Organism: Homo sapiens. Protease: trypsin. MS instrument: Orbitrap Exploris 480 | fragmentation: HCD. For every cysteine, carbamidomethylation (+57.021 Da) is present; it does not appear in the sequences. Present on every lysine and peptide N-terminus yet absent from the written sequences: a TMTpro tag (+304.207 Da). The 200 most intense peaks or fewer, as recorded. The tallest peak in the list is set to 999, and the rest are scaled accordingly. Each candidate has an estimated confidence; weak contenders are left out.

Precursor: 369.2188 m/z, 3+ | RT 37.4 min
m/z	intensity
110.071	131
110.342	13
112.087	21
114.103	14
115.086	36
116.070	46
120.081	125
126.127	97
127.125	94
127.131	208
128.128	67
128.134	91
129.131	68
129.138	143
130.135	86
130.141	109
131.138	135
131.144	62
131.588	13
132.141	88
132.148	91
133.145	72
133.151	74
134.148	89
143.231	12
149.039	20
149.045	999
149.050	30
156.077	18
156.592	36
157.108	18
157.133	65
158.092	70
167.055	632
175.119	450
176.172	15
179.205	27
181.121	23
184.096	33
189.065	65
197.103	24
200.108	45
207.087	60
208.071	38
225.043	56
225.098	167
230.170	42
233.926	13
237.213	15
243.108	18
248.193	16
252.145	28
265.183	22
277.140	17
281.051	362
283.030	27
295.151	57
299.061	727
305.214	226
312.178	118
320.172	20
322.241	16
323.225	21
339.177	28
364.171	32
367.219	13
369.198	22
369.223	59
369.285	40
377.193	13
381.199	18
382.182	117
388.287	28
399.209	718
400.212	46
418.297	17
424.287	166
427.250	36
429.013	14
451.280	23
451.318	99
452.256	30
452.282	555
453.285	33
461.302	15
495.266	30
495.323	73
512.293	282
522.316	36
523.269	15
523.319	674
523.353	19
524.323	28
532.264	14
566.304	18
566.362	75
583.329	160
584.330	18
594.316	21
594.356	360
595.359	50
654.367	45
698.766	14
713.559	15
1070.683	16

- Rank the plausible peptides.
  * FAAISHR: 99%

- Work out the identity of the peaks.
  175.119 [y1], 312.178 [y2], 156.592 [y2++], 399.209 [y3], 200.108 [y3++], 512.293 [y4], 583.329 [y5], 654.367 [y6], 452.282 [b1], 523.319 [b2], 594.356 [b3], 157.108 [y1-H2O], 158.092 [y1-NH3], 295.151 [y2-NH3], 381.199 [y3-H2O], 382.182 [y3-NH3], 495.266 [y4-NH3], 566.304 [y5-NH3], 424.287 [a1], 495.323 [a2], 566.362 [a3], 197.103 [internal SH-CO], 207.087 [internal SH-H2O], 225.098 [internal SH], 110.071 [imm(H)], 112.087 [imm(R-NH3)], 120.081 [imm(F)], 305.214 [intact tag], 126.127 [reporter ion], 127.125 [reporter ion], 127.131 [reporter ion], 128.128 [reporter ion], 128.134 [reporter ion], 129.131 [reporter ion], 129.138 [reporter ion], 130.135 [reporter ion], 130.141 [reporter ion], 131.138 [reporter ion], 131.144 [reporter ion], 132.141 [reporter ion], 132.148 [reporter ion], 133.145 [reporter ion], 133.151 [reporter ion], 134.148 [reporter ion], 400.212 [y3 13C], 453.285 [b1 13C], 524.323 [b2 13C], 584.330 [y5 13C], 595.359 [b3 13C]

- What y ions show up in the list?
  y1, y2, y3, y4, y5 and y6.

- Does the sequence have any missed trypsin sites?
  No site was missed.

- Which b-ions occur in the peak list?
  b1, b2 and b3.